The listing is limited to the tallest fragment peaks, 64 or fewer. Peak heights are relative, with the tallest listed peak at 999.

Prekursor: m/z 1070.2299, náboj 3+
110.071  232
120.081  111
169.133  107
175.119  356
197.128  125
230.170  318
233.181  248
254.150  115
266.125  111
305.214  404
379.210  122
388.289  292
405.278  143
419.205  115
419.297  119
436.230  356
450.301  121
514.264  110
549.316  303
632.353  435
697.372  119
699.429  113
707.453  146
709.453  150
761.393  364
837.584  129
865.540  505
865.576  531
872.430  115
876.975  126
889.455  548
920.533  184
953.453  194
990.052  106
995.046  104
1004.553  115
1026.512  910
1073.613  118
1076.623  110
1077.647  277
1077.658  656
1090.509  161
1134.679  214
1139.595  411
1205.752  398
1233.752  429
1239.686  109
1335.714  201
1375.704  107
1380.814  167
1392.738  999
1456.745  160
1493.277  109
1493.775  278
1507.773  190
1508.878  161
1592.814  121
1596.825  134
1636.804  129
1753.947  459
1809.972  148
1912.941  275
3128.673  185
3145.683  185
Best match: [+304.2071]-QK[+304.2071]PDGVFQEDGPVIHQEM[+15.9949]IGGFR 0.99
Mods: a TMTpro tag on the N-terminus, a TMTpro tag on K2 and oxidation on M18
Calculated mass: 3207.6632 Da
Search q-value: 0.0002
Organism: Mus musculus
Observed mass: 3207.668 Da
Fragment annotation: 1392.738 y13-CH4SO | 1026.512 y9-CH4SO | 1077.658 b4 | 889.455 y8-CH4SO | 865.576 b2 | 632.353 y6-CH4SO | 1233.752 b6 | 1139.595 y10-CH4SO | 305.214 cleaved tag | 1205.752 a6 | 761.393 y7-CH4SO | 436.230 y4 | 175.119 y1 | 549.316 y5 | 110.071 imm. H | 1134.679 b5 | 1335.714 y12-CH4SO | 953.453 y8 | 1507.773 y14-CH4SO | 1380.814 b7 | 1090.509 y9 | 1508.878 b8 | 1456.745 y13 | 1809.972 b11 | 405.278 a1 | 837.584 a2 | 1636.804 y15-CH4SO | 876.975 b10 2+ | 379.210 y3 | 254.150 internal GPV | 419.205 y4-NH3 | 120.081 imm. F | 995.046 b13-NH3 2+

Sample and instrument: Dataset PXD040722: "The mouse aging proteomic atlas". The sample was obtained from Mus musculus. Digest: trypsin. Instrument for these spectra: Orbitrap Fusion Lumos.